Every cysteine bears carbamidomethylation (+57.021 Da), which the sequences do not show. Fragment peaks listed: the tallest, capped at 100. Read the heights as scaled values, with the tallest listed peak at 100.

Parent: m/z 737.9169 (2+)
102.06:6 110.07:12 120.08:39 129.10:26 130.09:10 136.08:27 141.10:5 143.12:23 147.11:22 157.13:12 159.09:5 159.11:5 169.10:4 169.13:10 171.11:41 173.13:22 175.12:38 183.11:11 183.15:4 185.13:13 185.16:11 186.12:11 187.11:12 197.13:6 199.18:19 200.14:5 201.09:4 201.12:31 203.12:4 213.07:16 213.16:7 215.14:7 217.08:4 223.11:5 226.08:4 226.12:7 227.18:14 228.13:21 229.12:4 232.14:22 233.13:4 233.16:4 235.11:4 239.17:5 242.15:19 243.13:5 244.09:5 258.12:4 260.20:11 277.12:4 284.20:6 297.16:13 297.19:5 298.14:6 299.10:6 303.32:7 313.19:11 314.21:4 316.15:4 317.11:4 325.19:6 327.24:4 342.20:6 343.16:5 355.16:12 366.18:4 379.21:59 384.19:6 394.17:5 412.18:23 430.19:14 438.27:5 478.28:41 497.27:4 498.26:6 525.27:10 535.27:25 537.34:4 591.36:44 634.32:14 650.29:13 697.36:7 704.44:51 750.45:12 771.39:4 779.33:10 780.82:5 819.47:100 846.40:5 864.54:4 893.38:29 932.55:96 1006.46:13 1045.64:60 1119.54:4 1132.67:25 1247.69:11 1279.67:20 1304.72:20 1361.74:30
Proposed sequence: LGGN[Deamidated]SLLDILVFGR (confidence 99%)
Formula: C67H111N17O20 | Precursor mass error: +0.1 ppm | Explained intensity: 62% | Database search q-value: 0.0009 | Measured neutral mass: 1473.819 Da
Peak annotations: 175.12 is y1, 232.14 is y2, 379.21 is y3, 478.28 is y4, 591.36 is y5, 704.44 is y6, 819.47 is y7, 932.55 is y8, 1045.64 is y9, 1132.67 is y10, 1247.69 is y11, 1304.72 is y12, 1361.74 is y13, 171.11 is b2, 228.13 is b3, 343.16 is b4, 430.19 is b5, 771.39 is b8, 412.18 is b5-H2O, 525.27 is b6-H2O, 143.12 is a2, 200.14 is a3, 173.13 is internal SL-CO, 183.11 is internal SL-H2O, 185.16 is internal LV-CO, 199.18 is internal LL-CO, 201.12 is internal SL, 213.16 is internal LV, 227.18 is internal LL, 229.12 is internal LD, 298.14 is internal N[Deamidated]SL-H2O, 314.21 is internal SLL, 316.15 is internal N[Deamidated]SL, 317.11 is internal GGN[Deamidated]S, 342.20 is internal LLD, 120.08 is immonium F

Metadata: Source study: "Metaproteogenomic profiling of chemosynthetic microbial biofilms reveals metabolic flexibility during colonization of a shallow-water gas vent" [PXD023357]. Sample conditions: organism: microbial mat metagenome (Epsilon- and Gammaproteobacteria); material: filamentous microbial biofilm; setting: shallow-water marine gas vent, about 3 m depth; extract: total protein, Laemmli buffer and urea, in-gel trypsin digest; method: label-free nanoLC-MS/MS, C18, Q Exactive HF, data-dependent acquisition. Proteins were digested with trypsin.